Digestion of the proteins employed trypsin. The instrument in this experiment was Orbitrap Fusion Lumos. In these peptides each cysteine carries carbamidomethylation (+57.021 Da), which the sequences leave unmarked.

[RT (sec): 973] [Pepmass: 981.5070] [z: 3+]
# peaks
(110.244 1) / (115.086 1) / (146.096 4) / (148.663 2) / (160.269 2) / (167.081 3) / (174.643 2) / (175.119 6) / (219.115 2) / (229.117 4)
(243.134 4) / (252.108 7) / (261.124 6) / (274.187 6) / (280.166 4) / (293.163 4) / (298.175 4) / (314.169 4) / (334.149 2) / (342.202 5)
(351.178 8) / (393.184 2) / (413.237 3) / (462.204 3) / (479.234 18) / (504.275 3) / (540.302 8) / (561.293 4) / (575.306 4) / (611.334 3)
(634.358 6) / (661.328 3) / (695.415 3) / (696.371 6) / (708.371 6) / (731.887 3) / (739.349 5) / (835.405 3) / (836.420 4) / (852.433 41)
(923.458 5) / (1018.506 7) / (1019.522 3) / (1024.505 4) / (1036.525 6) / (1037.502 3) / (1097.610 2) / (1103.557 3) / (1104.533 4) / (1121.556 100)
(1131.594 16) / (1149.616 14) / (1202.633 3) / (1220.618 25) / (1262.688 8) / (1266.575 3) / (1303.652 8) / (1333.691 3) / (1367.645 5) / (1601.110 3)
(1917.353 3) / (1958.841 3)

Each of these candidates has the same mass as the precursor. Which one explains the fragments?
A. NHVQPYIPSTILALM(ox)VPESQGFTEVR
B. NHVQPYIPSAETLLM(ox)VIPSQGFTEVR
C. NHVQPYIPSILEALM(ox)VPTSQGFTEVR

C, NHVQPYIPSILEALM(ox)VPTSQGFTEVR.

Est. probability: 99%
Peak assignments: y1 = 175.12 | y2 = 274.19 | y4 = 504.28 | y6 = 708.37 | y7 = 836.42 | y8 = 923.46 | y9 = 1024.51 | y10 = 1121.56 | y11 = 1220.62 | y12 = 1367.65 | b2 = 252.11 | b3 = 351.18 | b4 = 479.23 | b6 = 739.35 | b7 = 852.43 | b9 = 1036.53 | b10 = 1149.62 | b10 2+ = 575.31 | b11 = 1262.69 | b12 2+ = 696.37 | b13 2+ = 731.89 | y10-H2O = 1103.56 | y10-NH3 = 1104.53 | y11-H2O = 1202.63 | b3-NH3 = 334.15 | b4-NH3 = 462.20 | b7-NH3 = 835.41 | b9-H2O = 1018.51 | b10-H2O = 1131.59 | internal EV = 229.12 | internal LE = 243.13 | internal PY = 261.12 | internal IPS-H2O = 280.17 | internal IPS = 298.18 | internal LEA = 314.17 | internal PSILE = 540.30